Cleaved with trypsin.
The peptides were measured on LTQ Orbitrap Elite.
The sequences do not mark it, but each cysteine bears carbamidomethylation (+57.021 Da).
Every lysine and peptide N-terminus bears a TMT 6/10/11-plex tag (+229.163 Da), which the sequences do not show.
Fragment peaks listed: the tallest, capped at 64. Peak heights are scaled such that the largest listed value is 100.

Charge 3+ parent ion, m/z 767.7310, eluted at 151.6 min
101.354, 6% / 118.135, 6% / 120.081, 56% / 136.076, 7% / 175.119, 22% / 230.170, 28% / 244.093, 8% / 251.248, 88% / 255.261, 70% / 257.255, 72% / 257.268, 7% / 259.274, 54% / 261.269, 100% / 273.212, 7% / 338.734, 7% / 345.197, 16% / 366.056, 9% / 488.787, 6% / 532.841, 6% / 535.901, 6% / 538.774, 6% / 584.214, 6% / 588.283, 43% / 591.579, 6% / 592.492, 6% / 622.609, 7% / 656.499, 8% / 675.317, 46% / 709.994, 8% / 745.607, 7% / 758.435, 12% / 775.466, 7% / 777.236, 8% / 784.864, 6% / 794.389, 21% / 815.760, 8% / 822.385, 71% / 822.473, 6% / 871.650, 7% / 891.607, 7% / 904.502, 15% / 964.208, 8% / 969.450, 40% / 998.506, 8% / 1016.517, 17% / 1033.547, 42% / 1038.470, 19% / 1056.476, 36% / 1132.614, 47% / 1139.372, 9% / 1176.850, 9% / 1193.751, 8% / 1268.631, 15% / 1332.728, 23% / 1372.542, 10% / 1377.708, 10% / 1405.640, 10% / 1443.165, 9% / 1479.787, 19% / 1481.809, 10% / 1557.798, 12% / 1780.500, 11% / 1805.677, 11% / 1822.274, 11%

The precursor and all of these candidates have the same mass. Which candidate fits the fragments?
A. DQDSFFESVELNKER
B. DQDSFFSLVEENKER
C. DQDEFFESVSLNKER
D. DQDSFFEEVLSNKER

B - DQDSFFSLVEENKER. b and y ions with a match: 9 for A, 14 for B, 4 for C and 9 for D.

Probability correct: 99%
Explained peaks: 822.385 [b5], 120.081 [imm. F], 1132.614 [y7], 675.317 [b4], 588.283 [b3], 1033.547 [y6], 969.450 [b6], 1056.476 [b7], 230.170 [intact tag], 1332.728 [y9], 175.119 [y1], 794.389 [a5], 1479.787 [y10], 1038.470 [b7-H2O], 1016.517 [y6-NH3], 345.197 [b1], 904.502 [y5], 1268.631 [b9], 758.435 [y4-NH3], 244.093 [internal QD], 775.466 [y4]